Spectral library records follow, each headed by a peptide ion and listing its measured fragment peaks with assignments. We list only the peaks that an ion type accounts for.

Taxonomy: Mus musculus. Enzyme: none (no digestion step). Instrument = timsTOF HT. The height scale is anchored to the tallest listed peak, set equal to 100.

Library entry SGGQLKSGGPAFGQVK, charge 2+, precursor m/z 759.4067
(330.139 | 67) (b4)
(357.213 | 21) (y3-NH3)
(415.231 | 25) (a5)
(426.199 | 11) (b5-NH3)
(431.262 | 81) (y4)
(443.227 | 52) (b5)
(538.298 | 21) (y11^2)
(544.275 | 12) (b12^2)
(554.284 | 9) (b6-NH3)
(572.793 | 8) (b13^2)
(578.335 | 9) (y5)
(594.840 | 23) (y12^2)
(650.352 | 22) (y13-NH3^2)
(658.353 | 31) (b7)
(686.358 | 8) (b15^2)
(686.863 | 11) (b15^2 iso1)
(687.383 | 34) (y14^2)
(715.382 | 8) (b8)
(746.418 | 15) (y7)
(750.408 | 12) (precursor-H2O^2)
(750.896 | 75) (precursor-NH3^2)
(803.444 | 12) (y8)
(860.461 | 35) (y9)
(947.494 | 100) (y10)
(1075.591 | 12) (y11)
(1087.550 | 8) (b12)
(1088.562 | 10) (b12 iso1)
(1188.690 | 9) (y12)
Chance of being right: 99%

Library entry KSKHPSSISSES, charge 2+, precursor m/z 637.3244
(344.230 | 6) (b3)
(409.154 | 6) (y4)
(424.249 | 7) (b8-H2O^2)
(463.279 | 30) (b4-H2O)
(481.287 | 24) (b4)
(520.280 | 16) (b10^2)
(575.797 | 35) (b11-H2O^2)
(584.802 | 100) (b11^2)
(628.319 | 34) (precursor-H2O^2)
(628.803 | 5) (precursor-NH3^2)
(696.308 | 6) (y7)
(793.358 | 7) (y8)
(847.479 | 5) (b8-H2O)
(865.489 | 13) (b8)
(1021.554 | 6) (b10-H2O)
(1039.547 | 5) (b10)
Chance of being right: 99%

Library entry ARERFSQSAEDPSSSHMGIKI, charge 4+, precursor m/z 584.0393
(260.195 | 5) (y2)
(349.704 | 3) (y6^2)
(430.303 | 5) (y4)
(438.227 | 3) (b7^2)
(439.212 | 3) (internal HMGI)
(481.746 | 6) (b8^2)
(496.218 | 3) (internal PSSSH)
(517.263 | 8) (b9^2)
(528.780 | 10) (y10^2)
(561.344 | 6) (y5)
(579.538 | 2) (precursor-H2O^4)
(579.785 | 5) (precursor-NH3^4)
(580.035 | 5) (precursor-NH3^4 iso1)
(581.785 | 13) (b10^2)
(591.605 | 11) (b16^3)
(627.257 | 2) (internal PSSSHM)
(630.292 | 3) (b11-H2O^2)
(635.284 | 5) (b17^3)
(635.619 | 6) (b17^3 iso1)
(639.298 | 100) (b11^2)
(654.291 | 26) (b18^3)
(687.824 | 2) (b12^2)
(691.987 | 7) (b19^3)
(698.404 | 4) (y6)
(722.336 | 4) (b13-H2O^2)
(731.342 | 5) (b13^2)
(734.685 | 6) (b20^3)
(765.852 | 4) (b14-H2O^2)
(774.857 | 5) (b14^2)
(775.356 | 5) (b14^2 iso1)
(785.432 | 4) (y7)
(809.368 | 7) (b15-H2O^2)
(809.869 | 8) (b15-H2O^2 iso1)
(818.372 | 17) (b15^2)
(872.466 | 4) (y8)
(886.901 | 4) (b16^2)
(887.406 | 5) (b16^2 iso1)
(959.496 | 4) (y9)
Chance of being right: 99%